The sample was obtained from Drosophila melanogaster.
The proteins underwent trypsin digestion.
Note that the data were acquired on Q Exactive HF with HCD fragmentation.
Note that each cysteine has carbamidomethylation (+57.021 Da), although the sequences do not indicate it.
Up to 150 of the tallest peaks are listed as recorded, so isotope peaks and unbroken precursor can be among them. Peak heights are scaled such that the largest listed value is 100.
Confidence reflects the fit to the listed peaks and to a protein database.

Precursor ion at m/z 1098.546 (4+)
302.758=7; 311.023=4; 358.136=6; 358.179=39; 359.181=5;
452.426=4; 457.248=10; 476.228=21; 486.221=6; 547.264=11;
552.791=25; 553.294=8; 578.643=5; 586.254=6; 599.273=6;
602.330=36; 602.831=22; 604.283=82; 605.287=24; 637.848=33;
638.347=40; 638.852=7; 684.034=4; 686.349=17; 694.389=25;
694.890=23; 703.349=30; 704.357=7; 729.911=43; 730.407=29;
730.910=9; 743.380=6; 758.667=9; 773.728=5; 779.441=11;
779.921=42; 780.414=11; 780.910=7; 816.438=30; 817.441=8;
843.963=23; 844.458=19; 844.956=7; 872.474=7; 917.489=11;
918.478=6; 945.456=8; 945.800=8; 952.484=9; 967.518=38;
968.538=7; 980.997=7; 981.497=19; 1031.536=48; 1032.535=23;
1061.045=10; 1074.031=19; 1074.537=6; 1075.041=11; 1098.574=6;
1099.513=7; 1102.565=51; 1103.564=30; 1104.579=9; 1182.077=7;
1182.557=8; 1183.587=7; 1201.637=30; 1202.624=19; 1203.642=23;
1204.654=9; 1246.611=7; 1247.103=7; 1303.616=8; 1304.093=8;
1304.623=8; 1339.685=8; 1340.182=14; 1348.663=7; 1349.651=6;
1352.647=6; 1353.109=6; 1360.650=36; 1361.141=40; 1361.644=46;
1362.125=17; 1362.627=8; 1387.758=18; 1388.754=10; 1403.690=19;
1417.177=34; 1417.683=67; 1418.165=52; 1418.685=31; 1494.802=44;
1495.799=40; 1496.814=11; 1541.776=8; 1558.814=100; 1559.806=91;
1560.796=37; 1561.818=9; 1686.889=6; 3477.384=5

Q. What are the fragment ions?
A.
476.228 → y3
547.264 → y4
604.283 → y5
703.349 → y6
816.438 → y7
917.489 → y8
1031.536 → y9
1102.565 → y10
1201.637 → y11
1348.663 → y12
1558.814 → y14
779.921 → y14^2+
1353.109 → y24^2+
686.349 → b6
967.518 → b9
552.791 → b10^2+
1203.642 → b11
602.330 → b11^2+
637.848 → b12^2+
1387.758 → b13
694.389 → b13^2+
729.911 → b14^2+
779.441 → b15^2+
1686.889 → b16
843.963 → b16^2+
872.474 → b17^2+
952.484 → b18^2+
980.997 → b19^2+
1074.031 → b20^2+
1182.077 → b22^2+
1303.616 → b24^2+
1360.650 → b25^2+
1417.177 → b26^2+
1494.802 → y14-CH4SO
1541.776 → y14-NH3
358.136 → QDN internal
358.179 → PLM(+15.99) internal
457.248 → PLM(+15.99)V internal
359.181 → PLM(+15.99) internal iso1
553.294 → b10^2+ iso1
602.831 → b11^2+ iso1
605.287 → y5 iso1
638.347 → b12^2+ iso1
638.852 → b12^2+ iso2
694.890 → b13^2+ iso1
704.357 → y6 iso1
730.407 → b14^2+ iso1
730.910 → b14^2+ iso2
817.441 → y7 iso1
844.458 → b16^2+ iso1
844.956 → b16^2+ iso2
1032.535 → y9 iso1
1074.537 → b20^2+ iso1
1075.041 → b20^2+ iso2
1103.564 → y10 iso1
1204.654 → b11 iso1
1361.141 → b25^2+ iso1
1361.644 → b25^2+ iso2
1388.754 → b13 iso1
1417.683 → b26^2+ iso1
1495.799 → y14-CH4SO iso1
1496.814 → y14-CH4SO iso2
1559.806 → y14 iso1
1560.796 → y14 iso2

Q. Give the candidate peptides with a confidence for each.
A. VRDDSLPLAHVAIAVEGCGWTDQDNIPLM(+15.99)VANTLVGAWDR
Estimated confidence: high, 99%